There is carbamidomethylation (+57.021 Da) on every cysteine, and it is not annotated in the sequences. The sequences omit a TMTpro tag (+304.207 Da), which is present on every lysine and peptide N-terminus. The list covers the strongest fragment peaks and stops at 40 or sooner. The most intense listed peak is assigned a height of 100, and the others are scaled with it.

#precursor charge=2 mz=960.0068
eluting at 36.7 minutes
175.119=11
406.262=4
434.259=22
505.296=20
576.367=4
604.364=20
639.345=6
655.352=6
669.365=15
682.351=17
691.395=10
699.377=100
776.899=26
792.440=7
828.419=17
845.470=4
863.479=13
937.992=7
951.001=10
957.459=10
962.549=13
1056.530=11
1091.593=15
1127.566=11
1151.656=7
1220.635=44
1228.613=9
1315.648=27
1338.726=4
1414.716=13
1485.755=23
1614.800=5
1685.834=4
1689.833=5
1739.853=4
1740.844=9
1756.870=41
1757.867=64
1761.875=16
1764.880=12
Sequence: EAVSTAVEEPPTTQR
Confidence: 0.99
Modified residues: only the fixed ones | Elemental formula: C75[13C]7H136N20[15N]2O30 | Precursor error: +1.2 ppm | Bond coverage: 10 of 14 | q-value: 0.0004 | Species: Mus musculus | Measured neutral mass: 1917.999 Da | Stretches of unproven order: P10-Q14
Fragment matches:
175.119 y1
406.262 a1
434.259 b1
505.296 b2
576.367 a3
604.364 b3
682.351 y6-NH3
691.395 b4
699.377 y6
792.440 b5
828.419 y7
845.470 b6-H2O
863.479 b6
951.001 precursor-H2O(2+)
957.459 y8
962.549 b7
1056.530 y9
1091.593 b8
1127.566 y10
1220.635 b9
1228.613 y11
1315.648 y12
1485.755 y14

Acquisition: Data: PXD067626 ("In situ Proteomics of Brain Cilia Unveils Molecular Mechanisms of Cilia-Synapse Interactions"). Sample organism: Mus musculus. Conditions of this sample: extract: streptavidin-enriched biotinylated proteins; fraction: fraction 1. Protein digestion was performed with trypsin. Peptide fragmentation: HCD.